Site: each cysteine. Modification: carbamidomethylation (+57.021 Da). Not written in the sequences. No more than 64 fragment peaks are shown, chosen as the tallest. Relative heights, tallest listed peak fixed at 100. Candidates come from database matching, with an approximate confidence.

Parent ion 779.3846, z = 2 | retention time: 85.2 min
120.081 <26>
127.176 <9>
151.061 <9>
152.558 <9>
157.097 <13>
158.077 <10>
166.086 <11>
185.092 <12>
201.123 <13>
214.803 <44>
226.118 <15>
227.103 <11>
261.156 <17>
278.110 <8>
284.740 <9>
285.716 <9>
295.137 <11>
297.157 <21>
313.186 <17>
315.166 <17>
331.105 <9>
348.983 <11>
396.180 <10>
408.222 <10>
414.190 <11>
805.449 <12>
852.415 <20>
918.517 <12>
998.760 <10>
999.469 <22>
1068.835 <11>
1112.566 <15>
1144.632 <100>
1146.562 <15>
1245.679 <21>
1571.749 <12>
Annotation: [(261.156, "y2"), (408.222, "y3"), (852.415, "y7"), (999.469, "y8"), (1112.566, "y9"), (201.123, "b2"), (315.166, "b3"), (297.157, "b3-H2O"), (120.081, "imm. F")]
Candidate peptides:
  VTNMLFSEDLFNK (confidence 0.99)
Modifications: none
Molecular formula: C70H108N16O22S
Monoisotopic mass: 1556.7545 Da
Cleavages seen: 7 of 12
Protein: Interphotoreceptor matrix proteoglycan 2 (Impg2, Q80XH2)
Location: 910-922
Organism: Mus musculus
Precursor neutral mass: 1556.755 Da

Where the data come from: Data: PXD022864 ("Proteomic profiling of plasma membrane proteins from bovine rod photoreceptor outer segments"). Species in the dataset: Bos taurus and Mus musculus. Conditions of this sample: material: retina serial section; section number: 2. Cleavage enzyme: trypsin. Instrument = Q Exactive HF; fragmentation = HCD.